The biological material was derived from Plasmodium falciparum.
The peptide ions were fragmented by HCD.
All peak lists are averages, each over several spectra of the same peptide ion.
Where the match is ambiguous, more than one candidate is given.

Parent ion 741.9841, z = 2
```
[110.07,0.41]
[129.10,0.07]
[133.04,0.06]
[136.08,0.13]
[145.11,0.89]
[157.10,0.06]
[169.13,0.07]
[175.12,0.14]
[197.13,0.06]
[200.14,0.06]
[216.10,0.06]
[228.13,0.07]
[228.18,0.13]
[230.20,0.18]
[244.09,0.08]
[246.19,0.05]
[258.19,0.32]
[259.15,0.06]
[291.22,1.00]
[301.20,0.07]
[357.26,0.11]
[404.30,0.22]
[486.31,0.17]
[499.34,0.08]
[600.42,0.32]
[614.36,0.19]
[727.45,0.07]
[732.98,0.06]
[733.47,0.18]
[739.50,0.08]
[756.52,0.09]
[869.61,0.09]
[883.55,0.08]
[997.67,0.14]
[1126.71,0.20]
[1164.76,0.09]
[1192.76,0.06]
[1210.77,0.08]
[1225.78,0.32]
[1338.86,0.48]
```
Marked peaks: 291.22 [y1 +K[iTRAQ4plex]] | 404.30 [y2 +I] | 600.42 [y4 +PV] | 756.52 [y5 +R] | 869.61 [y6 +I] | 997.67 [y7 +Q] | 499.34 [y7^2+] | 1126.71 [y8 +E] | 1225.78 [y9 +V] | 258.19 [b1 +[iTRAQ4plex]-I] | 357.26 [b2 +V] | 486.31 [b3 +E] | 614.36 [b4 +Q] | 727.45 [b5 +I] | 883.55 [b6 +R] | 1192.76 [b9 +PVI] | 739.50 [y5-NH3] | 230.20 [a1] | 1164.76 [a9] | 732.98 [parent-H2O^2+] | 733.47 [parent-NH3^2+] | 169.13 [internal PV-CO] | 197.13 [internal PV] | 145.11 [cleaved tag]
Ranked matches:
- [iTRAQ4plex]-IVEQIRPVIK[iTRAQ4plex]: 0.99
Mods: an iTRAQ 4-plex tag on the N-terminus and an iTRAQ 4-plex tag on K10
Cleavages seen: 8 of 9
Order taken from the database: P7-V8